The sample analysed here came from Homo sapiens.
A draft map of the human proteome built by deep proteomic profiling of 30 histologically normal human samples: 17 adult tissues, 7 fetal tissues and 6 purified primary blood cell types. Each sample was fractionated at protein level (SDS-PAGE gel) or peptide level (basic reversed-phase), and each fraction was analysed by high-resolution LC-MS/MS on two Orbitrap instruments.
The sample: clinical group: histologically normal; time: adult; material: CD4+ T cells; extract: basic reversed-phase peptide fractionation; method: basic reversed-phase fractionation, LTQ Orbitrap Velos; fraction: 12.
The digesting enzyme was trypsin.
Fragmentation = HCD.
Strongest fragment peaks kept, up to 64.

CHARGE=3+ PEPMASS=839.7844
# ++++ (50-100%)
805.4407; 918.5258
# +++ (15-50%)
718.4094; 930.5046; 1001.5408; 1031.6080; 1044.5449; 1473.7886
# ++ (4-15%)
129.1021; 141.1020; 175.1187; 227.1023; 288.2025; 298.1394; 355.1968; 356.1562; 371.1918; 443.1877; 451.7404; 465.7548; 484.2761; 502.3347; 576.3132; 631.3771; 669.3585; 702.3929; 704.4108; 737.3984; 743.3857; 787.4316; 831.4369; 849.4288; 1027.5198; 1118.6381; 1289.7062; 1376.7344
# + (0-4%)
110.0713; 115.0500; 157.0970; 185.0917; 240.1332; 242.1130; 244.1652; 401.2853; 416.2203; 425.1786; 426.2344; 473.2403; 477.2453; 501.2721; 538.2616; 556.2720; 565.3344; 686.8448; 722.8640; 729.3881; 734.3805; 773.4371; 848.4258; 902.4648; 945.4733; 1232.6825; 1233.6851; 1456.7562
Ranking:
1) [+43.0058]-APEKPLHEVPSGNSLLSSETILR	good
Mods: carbamylation on the N-terminus
Elemental formula: C109H181N31O37
Calculated monoisotopic mass: 2516.3235 Da
Mass error: +3.1 ppm
Intensity explained: 73%
Cleavages seen: 16 of 22
Protein match: SH3 domain-containing kinase-binding protein 1 (SH3KBP1, Q96B97)
Protein positions: 69-91
Observed mass: 2516.331 Da
Annotation: 110.0713 Imm-H; 115.0500 b1; 157.0970 int(PS-CO); 175.1187 y1; 185.0917 int(PS); 227.1023 int(PE); 242.1130 int(PSG); 288.2025 y2; 355.1968 int(PEK); 356.1562 int(PSGN); 401.2853 y3; 443.1877 int(PSGNS); 473.2403 b8++; 477.2453 int(PLHE); 502.3347 y4; 556.2720 int(PSGNSL); 565.3344 int(PEKPL); 576.3132 int(PLHEV); 631.3771 y5; 702.3929 int(PEKPLH); 718.4094 y6; 737.3984 y14++; 787.4316 y7-H2O; 805.4407 y7; 918.5258 y8; 945.4733 b8; 1027.5198 b9-NH3; 1031.6080 y9; 1044.5449 b9; 1118.6381 y10; 1232.6825 y11; 1233.6851 y11 13C; 1289.7062 y12; 1376.7344 y13; 1456.7562 y14-NH3; 1473.7886 y14